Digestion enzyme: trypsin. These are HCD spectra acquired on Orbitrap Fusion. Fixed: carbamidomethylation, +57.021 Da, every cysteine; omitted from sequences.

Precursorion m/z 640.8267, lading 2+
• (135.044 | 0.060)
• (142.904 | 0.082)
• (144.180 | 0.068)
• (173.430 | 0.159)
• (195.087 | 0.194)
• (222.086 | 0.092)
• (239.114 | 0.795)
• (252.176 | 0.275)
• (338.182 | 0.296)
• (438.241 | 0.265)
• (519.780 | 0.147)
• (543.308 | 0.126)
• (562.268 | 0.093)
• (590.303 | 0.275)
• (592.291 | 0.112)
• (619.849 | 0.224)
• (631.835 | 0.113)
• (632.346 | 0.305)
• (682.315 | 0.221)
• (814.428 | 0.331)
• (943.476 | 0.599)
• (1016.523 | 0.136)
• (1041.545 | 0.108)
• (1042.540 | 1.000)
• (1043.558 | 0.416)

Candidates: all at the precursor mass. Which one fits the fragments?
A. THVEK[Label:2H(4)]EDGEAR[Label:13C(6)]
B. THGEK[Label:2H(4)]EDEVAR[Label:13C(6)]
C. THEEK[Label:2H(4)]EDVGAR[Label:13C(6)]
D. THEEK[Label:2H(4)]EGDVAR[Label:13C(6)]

THVEK[Label:2H(4)]EDGEAR[Label:13C(6)], labeled A.

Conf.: 0.99
Interpreted peaks:
y2 252.176
y4 438.241
y6 682.315
y7 814.428
y8 943.476
y9 1042.540
y10(2+) 590.303
b2 239.114
b3 338.182